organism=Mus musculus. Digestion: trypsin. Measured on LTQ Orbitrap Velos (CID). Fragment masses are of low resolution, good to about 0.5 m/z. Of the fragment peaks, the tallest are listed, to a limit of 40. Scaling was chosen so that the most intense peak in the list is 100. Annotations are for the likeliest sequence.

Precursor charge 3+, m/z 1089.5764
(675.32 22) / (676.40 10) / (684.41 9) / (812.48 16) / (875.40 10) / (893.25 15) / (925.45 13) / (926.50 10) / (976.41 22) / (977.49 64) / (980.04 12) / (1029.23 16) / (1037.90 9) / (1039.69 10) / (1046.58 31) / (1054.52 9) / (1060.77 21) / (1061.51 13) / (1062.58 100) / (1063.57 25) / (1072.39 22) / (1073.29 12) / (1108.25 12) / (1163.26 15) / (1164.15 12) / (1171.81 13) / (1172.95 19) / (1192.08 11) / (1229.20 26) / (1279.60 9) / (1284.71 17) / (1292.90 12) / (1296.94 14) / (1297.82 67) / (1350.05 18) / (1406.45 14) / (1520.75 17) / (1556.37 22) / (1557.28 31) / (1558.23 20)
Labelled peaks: 675.32: y3; 1061.51: y7; 1072.39: y15^2; 1171.81: y17^2; 684.41: b3; 812.48: b4; 925.45: b5; 1296.94: b19^2; 676.40: y3 13C; 926.50: b5 13C
Top candidate: (tmt)-C(nem)LLQIQASSGENK(tmt)YSGTLDC(nem)AK(tmt), 90%
Molecular formula: C133[13C]12H235N32[15N]3O45S2
Mass error: +4.4 ppm
Share of listed intensity explained: 17%
Backbone bonds with an ion: 6 of 21
Species: Mus musculus
Observed mass: 3265.707 Da
Order not fixed by the main ion series: C1-L3, Q6-A7, S8-S15, G16-D19, C20-K22